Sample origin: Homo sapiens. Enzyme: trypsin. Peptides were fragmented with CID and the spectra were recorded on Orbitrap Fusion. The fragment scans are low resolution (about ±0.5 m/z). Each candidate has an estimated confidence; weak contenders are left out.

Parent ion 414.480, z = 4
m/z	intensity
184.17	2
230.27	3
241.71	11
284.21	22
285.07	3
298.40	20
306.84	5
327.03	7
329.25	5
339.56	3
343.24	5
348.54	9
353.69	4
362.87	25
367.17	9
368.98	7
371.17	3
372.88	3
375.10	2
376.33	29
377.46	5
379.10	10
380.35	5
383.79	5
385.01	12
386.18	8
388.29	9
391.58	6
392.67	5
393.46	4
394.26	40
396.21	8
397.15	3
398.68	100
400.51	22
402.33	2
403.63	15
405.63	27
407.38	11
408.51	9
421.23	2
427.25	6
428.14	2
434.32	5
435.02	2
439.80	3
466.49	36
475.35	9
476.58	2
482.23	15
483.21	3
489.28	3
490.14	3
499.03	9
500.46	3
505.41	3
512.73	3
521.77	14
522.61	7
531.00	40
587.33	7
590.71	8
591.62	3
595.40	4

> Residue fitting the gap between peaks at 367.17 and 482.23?
For a gap of 115.06, the match is aspartate (D), with residue mass 115.03.

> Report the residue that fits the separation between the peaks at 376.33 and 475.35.
A gap of 99.02 fits valine (V), residue mass 99.07.

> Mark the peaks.
m/z 376.33: y1
m/z 475.35: y2
m/z 466.49: y6++
m/z 531.00: y7++
m/z 367.17: b1
m/z 482.23: b2
m/z 241.71: b2++
m/z 298.40: b3++
m/z 362.87: b4++
m/z 590.71: b8++
m/z 394.26: b8+++
m/z 377.46: y1 isotope
m/z 483.21: b2 isotope

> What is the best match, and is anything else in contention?
[TMT6plex]-HDLETAM[Oxidation]HVK[TMT6plex] (0.99)

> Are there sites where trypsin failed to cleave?
Zero missed sites.